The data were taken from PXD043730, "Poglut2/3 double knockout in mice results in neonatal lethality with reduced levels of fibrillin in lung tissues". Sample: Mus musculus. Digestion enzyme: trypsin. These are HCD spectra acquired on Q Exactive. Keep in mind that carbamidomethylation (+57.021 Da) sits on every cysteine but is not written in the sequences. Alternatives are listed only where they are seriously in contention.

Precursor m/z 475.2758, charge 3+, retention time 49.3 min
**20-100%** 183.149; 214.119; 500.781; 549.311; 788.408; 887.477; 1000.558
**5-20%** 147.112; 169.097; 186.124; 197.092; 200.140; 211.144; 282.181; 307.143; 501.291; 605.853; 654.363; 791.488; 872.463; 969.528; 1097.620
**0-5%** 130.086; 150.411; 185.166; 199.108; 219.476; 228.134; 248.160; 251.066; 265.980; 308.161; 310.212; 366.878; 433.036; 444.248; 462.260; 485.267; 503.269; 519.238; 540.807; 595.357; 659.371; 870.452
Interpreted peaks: y1 = 147.112, y2 = 307.143, y4 = 503.269, y5 = 659.371, y6 = 788.408, y7 = 887.477, y7^2+ = 444.248, y8 = 1000.558, y8^2+ = 500.781, y9 = 1097.620, y9^2+ = 549.311, y10^2+ = 605.853, b2 = 214.119, y1-NH3 = 130.086, y7-NH3 = 870.452, y9-NH3^2+ = 540.807, y11-NH3^2+ = 654.363, b2-NH3 = 197.092, b9-NH3^2+ = 501.291, a2 = 186.124, LP-CO internal = 183.149, NL-CO internal = 200.140, LP internal = 211.144, NL internal = 228.134, PLV internal = 310.212, PLVER internal = 595.357
Best candidate: VNLPLVERPVCK
Reliability: 0.95
Next best: VNLPIVERPVCK (0.05)
Mass alone cannot separate the I and L versions.
Formula: C63H110N18O17S
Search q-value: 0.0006